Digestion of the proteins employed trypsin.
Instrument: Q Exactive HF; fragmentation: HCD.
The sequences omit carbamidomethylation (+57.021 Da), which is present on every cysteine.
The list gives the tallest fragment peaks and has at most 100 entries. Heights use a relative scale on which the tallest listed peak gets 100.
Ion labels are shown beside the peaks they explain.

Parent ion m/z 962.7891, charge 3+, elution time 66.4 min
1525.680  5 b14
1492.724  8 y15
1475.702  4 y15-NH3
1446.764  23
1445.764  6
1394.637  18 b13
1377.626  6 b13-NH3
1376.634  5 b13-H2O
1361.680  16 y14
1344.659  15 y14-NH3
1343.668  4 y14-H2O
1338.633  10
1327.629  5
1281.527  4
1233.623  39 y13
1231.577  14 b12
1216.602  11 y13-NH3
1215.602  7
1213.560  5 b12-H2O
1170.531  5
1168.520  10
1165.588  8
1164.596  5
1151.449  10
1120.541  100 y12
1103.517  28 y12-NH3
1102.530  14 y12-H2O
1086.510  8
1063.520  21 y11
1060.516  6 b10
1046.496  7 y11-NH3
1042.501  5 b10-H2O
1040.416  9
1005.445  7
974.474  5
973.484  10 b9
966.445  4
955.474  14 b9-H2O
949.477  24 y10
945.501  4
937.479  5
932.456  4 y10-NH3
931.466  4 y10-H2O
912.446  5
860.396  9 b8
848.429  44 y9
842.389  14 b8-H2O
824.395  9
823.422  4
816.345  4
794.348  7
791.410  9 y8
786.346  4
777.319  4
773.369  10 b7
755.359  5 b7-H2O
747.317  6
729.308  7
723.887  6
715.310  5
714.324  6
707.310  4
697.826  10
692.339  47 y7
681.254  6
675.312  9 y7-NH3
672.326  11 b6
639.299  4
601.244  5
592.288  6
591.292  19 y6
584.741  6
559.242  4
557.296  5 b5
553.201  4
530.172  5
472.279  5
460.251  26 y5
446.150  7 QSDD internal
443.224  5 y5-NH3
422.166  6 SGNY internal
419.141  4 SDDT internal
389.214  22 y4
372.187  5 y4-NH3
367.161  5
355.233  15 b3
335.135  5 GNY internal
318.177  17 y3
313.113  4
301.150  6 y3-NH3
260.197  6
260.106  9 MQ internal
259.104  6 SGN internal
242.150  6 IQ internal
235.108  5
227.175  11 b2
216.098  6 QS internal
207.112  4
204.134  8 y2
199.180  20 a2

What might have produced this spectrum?
IIQSDDTSLSGNYMQIGNTGVTMAANGK 99%